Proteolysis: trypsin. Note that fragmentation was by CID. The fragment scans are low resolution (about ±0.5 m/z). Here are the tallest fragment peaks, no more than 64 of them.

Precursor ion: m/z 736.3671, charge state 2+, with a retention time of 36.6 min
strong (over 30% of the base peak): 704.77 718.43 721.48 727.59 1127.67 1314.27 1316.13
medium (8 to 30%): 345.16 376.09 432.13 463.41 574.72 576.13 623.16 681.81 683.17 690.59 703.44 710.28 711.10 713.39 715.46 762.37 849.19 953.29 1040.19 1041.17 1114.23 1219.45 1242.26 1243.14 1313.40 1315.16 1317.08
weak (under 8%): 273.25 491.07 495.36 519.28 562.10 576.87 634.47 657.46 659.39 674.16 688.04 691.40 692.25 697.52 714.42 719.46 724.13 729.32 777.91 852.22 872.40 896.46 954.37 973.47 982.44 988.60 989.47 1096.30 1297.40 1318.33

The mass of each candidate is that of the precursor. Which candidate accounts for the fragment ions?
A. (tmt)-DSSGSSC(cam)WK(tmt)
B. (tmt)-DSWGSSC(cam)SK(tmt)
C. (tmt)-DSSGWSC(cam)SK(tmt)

C, (tmt)-DSSGWSC(cam)SK(tmt). The matched b and y ions number 11 for A, 11 for B and 15 for C.

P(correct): 0.99
Peak assignments:
ion	m/z
y1	376.09
y2	463.41
y3	623.16
y4	710.28
y5	896.46
y6	953.29
y7	1040.19
y8	1127.67
b1	345.16
b2	432.13
b3	519.28
b4	576.13
b5	762.37
b6	849.19
b8	1096.30
a3	491.07
p-H2O++	727.59
y4 13C	711.10
y6 13C	954.37